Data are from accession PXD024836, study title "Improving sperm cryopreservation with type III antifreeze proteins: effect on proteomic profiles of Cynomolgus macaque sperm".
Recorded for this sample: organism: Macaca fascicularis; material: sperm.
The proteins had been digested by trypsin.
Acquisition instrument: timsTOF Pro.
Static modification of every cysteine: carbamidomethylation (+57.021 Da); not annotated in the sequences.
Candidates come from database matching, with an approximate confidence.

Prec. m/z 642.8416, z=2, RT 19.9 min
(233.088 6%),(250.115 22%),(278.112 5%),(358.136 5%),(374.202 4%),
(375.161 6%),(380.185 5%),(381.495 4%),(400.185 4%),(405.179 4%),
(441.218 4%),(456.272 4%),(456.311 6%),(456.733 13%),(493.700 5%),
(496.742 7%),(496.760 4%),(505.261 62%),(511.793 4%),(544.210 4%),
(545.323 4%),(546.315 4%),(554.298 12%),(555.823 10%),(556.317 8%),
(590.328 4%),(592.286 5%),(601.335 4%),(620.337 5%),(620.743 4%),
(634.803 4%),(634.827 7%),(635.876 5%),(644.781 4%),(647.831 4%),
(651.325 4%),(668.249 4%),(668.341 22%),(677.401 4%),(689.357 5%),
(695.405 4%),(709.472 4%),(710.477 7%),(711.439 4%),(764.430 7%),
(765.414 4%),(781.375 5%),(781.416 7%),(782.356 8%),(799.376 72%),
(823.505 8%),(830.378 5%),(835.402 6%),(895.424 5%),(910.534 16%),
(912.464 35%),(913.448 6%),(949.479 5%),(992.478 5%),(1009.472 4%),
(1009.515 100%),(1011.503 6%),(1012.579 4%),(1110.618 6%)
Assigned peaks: y8 910.534, y10++ 555.823, y7 823.505, y10 1110.618, y4 456.311, y6 709.472, y9-NH3++ 511.793, y11-H2O++ 590.328
ID: SSAESNPRPIVK (confidence 55%)